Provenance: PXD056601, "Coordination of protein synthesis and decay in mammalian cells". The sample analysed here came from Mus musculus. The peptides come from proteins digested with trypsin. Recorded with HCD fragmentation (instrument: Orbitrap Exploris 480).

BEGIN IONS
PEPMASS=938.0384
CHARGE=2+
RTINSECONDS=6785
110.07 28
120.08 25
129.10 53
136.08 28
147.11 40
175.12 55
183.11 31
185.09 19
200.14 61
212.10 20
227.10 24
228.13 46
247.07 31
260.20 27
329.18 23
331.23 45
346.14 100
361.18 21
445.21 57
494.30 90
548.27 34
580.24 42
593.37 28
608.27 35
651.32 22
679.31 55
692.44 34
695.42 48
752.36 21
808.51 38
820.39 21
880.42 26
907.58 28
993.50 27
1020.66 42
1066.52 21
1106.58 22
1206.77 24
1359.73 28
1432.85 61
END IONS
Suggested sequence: QVTNPESVLVIGQHILK
Assignment confidence: 99%
Modifications: none
Formula: C84H143N23O25
Calculated mass: 1874.0625 Da
Order not shown by the fragments: Q1-V2, P5-E6, S7-V8, G12-I15
Matched peaks:
147.11 → y1
260.20 → y2
695.42 → y6
808.51 → y7
907.58 → y8
1020.66 → y9
1206.77 → y11
1432.85 → y13
228.13 → b2
329.18 → b3
129.10 → y1-H2O
651.32 → b6-H2O
200.14 → a2
110.07 → immonium H